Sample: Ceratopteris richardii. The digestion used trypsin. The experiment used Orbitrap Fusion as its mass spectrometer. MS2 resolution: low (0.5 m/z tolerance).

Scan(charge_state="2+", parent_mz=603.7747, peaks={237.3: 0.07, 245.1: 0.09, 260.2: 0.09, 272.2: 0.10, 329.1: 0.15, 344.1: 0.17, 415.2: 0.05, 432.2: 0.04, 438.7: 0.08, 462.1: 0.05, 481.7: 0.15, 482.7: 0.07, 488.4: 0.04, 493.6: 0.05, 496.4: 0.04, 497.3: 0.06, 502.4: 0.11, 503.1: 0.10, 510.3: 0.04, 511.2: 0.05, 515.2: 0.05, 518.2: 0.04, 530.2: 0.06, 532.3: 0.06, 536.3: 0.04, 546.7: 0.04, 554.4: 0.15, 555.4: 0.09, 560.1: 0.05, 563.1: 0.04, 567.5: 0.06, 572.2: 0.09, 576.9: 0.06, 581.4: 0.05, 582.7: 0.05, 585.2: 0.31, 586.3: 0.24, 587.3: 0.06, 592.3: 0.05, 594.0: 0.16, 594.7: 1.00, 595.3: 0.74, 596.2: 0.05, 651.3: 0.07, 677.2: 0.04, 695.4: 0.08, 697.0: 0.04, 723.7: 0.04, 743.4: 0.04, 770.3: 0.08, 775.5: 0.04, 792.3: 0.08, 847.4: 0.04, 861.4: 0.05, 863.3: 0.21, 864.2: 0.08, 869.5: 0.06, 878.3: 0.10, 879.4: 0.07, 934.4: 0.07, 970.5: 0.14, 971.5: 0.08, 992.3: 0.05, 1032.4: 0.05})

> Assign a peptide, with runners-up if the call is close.
#1 DEVADM[Oxidation]NQLR	99%

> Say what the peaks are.
b2 245.1, b3 344.1, b4 415.2, y8++ 481.7, prec-H2O++ 594.7, y6 792.3, y7 863.3, y7 M+1 864.2, b9 1032.4